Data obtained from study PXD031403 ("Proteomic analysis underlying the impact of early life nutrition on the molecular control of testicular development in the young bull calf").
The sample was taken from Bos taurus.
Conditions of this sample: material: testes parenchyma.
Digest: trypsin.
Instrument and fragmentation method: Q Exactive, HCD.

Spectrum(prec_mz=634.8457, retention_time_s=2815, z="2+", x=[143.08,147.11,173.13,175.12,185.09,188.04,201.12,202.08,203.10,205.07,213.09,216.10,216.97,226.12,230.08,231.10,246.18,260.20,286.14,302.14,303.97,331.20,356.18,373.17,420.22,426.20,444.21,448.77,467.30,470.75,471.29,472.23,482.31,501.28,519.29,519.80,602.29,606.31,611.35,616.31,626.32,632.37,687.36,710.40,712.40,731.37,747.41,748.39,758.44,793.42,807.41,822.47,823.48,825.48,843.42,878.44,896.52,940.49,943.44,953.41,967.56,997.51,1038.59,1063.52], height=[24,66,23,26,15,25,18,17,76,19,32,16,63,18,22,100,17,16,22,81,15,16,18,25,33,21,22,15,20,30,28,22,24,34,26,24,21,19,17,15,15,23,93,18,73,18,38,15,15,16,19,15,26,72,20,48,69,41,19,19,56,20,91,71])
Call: TEAAAITEHVVK (confident, 99%)
Modified residues: none; Chemical formula: C55H93N15O19; Calculated monoisotopic mass: 1267.6772 Da; Error: -0.3 ppm; Intensity explained: 44%; Bonds covered: 9 of 11; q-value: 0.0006; Protein match: Protein disulfide-isomerase A4 (PDIA4, Q29RV1); Neutral mass: 1267.677 Da; Termini: one end was not made by the enzyme; Order not fixed by the main ion series: T1-E2, H9-V10
Matched peaks:
231.10: b2+
1038.59: y10+
302.14: b3+
203.10: a2+
712.40: y6+
825.48: y7+
896.52: y8+
147.11: y1+
967.56: y9+
213.09: b2-H2O+
373.17: b4+
143.08: int(AA)
519.80: y10++
482.31: y4+
444.21: b5+
426.20: b5-H2O+
611.35: y5+
246.18: y2+
448.77: y8++